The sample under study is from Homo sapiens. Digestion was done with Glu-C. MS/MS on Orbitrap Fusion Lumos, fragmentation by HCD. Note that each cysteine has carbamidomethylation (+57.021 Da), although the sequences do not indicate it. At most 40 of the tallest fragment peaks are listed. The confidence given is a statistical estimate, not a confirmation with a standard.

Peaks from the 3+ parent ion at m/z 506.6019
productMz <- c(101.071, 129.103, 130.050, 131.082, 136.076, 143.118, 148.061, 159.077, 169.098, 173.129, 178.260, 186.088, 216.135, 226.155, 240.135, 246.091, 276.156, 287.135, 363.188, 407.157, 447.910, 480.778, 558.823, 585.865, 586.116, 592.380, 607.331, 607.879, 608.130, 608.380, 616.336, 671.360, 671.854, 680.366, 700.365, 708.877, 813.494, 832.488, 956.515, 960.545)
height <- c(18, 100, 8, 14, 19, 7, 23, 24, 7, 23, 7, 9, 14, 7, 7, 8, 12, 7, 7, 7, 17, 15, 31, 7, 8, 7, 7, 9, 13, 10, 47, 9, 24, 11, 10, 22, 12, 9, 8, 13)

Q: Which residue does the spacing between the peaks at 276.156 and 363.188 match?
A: The gap comes to 87.032. The residue that fits is serine (S), residue mass 87.032.

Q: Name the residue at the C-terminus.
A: Glutamate (E)

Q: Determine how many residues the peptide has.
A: A total of 14 residues.

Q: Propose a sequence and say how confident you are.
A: TGQDGVQIRSLSKE, confident

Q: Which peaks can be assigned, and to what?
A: 616.336 y11(2+), 558.823 y10(2+), 671.854 y12-NH3(2+), 159.077 b2, 148.061 y1, 708.877 y13(2+), 101.071 immonium Q, 480.778 y8(2+), 216.135 internal SK, 131.082 a2, 960.545 y8, 276.156 y2, 680.366 y12(2+), 700.365 y13-NH3(2+), 186.088 internal GQ, 832.488 y7, 671.360 y12-H2O(2+), 130.050 y1-H2O, 363.188 y3, 607.331 y11-H2O(2+), 287.135 b3

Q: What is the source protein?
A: G patch domain-containing protein 4 (GPATCH4, Q5T3I0), residues 80 to 93.

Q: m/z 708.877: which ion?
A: For m/z 708.877, the assignment is y13(2+): the last 13 residues (GQDGVQIRSLSKE), charge 2+.

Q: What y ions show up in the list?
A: y1, y2, y3, y7, y8, y10, y11, y12 and y13.

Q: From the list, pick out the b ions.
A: b2 and b3.